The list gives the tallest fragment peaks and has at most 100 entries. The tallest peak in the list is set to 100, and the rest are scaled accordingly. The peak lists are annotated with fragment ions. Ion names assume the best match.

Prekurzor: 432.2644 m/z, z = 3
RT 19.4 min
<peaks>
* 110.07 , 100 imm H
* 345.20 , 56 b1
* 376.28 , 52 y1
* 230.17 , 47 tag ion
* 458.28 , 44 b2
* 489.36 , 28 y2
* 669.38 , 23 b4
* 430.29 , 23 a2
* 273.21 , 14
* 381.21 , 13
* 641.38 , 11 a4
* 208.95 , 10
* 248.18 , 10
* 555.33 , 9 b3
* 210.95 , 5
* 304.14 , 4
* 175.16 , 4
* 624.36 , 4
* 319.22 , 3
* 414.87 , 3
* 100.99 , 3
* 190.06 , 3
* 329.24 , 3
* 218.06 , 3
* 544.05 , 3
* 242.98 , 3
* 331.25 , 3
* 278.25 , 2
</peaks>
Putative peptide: [+229.1629]-DLPNHLK[+229.1629] - 0.99
Molecular formula: C53[13C]8H101N13[15N]2O15
Monoisotopic mass: 1293.7811 Da
Precursor error: -7.5 ppm
Bonds covered: 6 of 6
Order not fixed by the main ion series: none

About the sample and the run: Species of origin: Danio rerio. Sample conditions: material: liver; time: 21 days exposure. The proteins underwent trypsin digestion. Instrument = Q Exactive.